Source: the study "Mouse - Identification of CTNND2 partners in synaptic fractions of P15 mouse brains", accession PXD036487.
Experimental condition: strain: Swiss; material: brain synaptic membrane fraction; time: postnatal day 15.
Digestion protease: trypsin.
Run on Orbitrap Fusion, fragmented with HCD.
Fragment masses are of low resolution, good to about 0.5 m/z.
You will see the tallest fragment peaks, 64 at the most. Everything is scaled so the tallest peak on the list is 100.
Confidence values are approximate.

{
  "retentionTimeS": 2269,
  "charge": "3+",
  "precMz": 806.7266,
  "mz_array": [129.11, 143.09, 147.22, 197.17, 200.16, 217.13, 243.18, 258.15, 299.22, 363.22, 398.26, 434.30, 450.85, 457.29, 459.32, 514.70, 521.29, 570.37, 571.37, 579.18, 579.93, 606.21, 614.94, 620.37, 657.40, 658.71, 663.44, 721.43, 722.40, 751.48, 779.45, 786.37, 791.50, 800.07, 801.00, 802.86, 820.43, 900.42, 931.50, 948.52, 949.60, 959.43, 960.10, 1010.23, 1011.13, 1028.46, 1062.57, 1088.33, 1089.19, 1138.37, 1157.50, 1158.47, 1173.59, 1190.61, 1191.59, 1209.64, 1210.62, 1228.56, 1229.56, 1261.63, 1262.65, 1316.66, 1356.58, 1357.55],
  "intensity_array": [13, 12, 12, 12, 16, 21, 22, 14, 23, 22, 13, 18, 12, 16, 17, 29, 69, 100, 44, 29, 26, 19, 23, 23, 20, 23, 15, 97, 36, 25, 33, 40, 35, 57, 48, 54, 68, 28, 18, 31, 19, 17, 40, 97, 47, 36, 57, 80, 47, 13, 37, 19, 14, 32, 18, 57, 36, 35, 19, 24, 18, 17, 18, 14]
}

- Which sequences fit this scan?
  RNWISENQEAQNQVTVSASEK
Assignment confidence: 0.99

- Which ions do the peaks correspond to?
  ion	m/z
b4	570.37
y7	721.43
y5	521.29
y8	820.43
b13++	800.07
y10	1062.57
b4 13C	571.37
b6	786.37
b9	1157.50
y7 13C	722.40
b8 or b18++	1028.46
b10	1228.56
y11	1190.61
y9	948.52
b9++	579.18
b8++	514.70
b7	900.42
y12	1261.63
y6	620.37
b10++	614.94
a2	243.18
y3	363.22
b5	657.40
b9 13C	1158.47
b10 13C	1229.56
y9-NH3	931.50
b11	1356.58
y12 13C	1262.65
y4	434.30
y11 13C	1191.59
b3	457.29
y2-H2O	258.15
y11-NH3	1173.59
b11 13C	1357.55
a1 or y1-H2O	129.11
b7++	450.85
y1	147.22

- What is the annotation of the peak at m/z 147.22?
  The ion y1 accounts for m/z 147.22: the last residue (K), charge 1+.

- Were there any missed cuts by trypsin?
  The missed-cleavage count is 1, with no cut after R1.